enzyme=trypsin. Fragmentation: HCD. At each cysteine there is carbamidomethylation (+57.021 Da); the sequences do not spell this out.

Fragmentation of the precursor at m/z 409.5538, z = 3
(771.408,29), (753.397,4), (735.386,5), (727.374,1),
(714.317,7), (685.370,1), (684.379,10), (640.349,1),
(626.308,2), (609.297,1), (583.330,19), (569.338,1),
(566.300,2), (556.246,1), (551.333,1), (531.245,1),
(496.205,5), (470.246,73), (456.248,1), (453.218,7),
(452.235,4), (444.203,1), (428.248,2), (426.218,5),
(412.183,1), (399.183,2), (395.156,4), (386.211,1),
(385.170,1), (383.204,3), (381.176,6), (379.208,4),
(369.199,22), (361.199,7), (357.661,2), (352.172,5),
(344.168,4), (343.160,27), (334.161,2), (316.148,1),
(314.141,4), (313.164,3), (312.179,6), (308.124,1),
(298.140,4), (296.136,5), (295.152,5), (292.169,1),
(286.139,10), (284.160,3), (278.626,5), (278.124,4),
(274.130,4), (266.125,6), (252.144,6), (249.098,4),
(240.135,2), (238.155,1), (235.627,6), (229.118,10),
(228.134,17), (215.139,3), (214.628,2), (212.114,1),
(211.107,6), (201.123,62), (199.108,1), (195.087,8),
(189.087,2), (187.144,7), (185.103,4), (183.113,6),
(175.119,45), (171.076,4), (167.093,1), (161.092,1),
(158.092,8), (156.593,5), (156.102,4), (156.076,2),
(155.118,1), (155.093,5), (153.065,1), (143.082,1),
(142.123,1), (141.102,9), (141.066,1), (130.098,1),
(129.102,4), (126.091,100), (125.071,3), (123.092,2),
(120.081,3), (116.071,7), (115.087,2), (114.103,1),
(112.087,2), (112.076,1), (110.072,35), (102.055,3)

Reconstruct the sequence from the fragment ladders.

With m/z 409.5538 and charge 3+, the precursor has a neutral mass of 1225.640 Da.

y series from the C-terminal end, starting value H2O + H+ (19.018):
y1 175.119: +156.101 = R
y2 312.179: +137.060 = H
y3 369.199: +57.020 = G
y4 470.246: +101.047 = T
y5 583.330: +113.084 = L/I
y6 684.379: +101.049 = T
y7 771.408: +87.029 = S
What remains between the final y ion and the whole peptide (MH+)? 455.24 = an unread stretch

b series, read from the N-terminus, starting from a proton (1.007):
b2 228.134: +227.127 = a gap that may be A + R, or L/I + N, or Q + V (this step gives no order)
b3 343.160: +115.026 = D
b4 456.248: +113.088 = L/I

Together the steps give [227.127 Da]DLSTLTGHR, with each open stretch written as its mass. L is written for L/I.

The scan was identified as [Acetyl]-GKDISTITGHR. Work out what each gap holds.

[Acetyl]-GK accounts for the 227.127 gap (calc. 227.127).
The whole peptide comes to 1225.641 Da, against 1225.640 measured.

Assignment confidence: 99%
Ion assignments:
110.072	Imm-H
112.087	Imm-R-NH3
156.593	y2++
158.092	y1-NH3
161.092	int ST-CO
167.093	int GH-CO
171.076	int ST-H2O
175.119	y1
183.113	int IS-H2O
185.103	y3++
187.144	int TI-CO
189.087	int ST
195.087	int GH
201.123	int IS
211.107	b2-NH3
215.139	int TI
228.134	b2
229.118	int DI
235.627	y4++
278.124	int TGH-H2O
292.169	y5++
295.152	y2-NH3
296.136	int TGH
298.140	int DIS-H2O
312.179	y2
316.148	int DIS
343.160	b3
352.172	y3-NH3
369.199	y3
379.208	b7++
386.211	y7++
428.248	a4
452.235	y4-H2O
453.218	y4-NH3
456.248	b4
470.246	y4
566.300	y5-NH3
583.330	y5
626.308	b6-H2O
684.379	y6
753.397	y7-H2O
771.408	y7